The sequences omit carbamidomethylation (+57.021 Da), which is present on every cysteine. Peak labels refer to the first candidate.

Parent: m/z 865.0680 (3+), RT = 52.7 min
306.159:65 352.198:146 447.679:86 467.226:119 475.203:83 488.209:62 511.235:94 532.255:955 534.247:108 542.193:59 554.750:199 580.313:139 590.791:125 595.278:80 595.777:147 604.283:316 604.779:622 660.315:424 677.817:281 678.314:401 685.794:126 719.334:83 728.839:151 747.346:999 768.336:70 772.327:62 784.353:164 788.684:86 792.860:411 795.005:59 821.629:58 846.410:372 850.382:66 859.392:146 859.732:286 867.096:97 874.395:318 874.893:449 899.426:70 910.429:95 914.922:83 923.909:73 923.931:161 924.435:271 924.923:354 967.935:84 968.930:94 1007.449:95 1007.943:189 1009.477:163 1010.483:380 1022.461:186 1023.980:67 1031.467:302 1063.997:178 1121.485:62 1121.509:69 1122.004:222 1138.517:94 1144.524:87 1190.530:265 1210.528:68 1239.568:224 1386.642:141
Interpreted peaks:
mz,ion
306.159,y2
352.198,b3
467.226,b4
511.235,b9 2+
554.750,b10 2+
580.313,b5
595.278,b11-H2O 2+
604.283,b11 2+
677.817,b12 2+
678.314,b12 2+ isotope
719.334,b13-H2O 2+
792.860,b14 2+
846.410,y14-H2O 2+
859.392,parent-NH3 3+
859.732,parent-NH3 3+ isotope
1007.449,y17 2+
1007.943,y17 2+ isotope
1009.477,y8
1063.997,y18 2+
1121.485,y9-NH3
1121.509,y19 2+
1138.517,y9
1144.524,b20 2+
1239.568,y10
1386.642,y11
Candidates:
- TIHDIGCSHSVFTEFVSQP(+15.99)EMR: low, 50%
- TIHDIGCSHSVFTEFVSQPEM(+15.99)R: very low, 25%
- TIHDLGCSHSVFTEFVSQPEM(+15.99)R: very low, 10%

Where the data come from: The biological source of the sample is Adineta vaga. Conditions of this sample: material: whole animal soluble protein extract. Enzyme: trypsin. These spectra were measured on timsTOF Pro.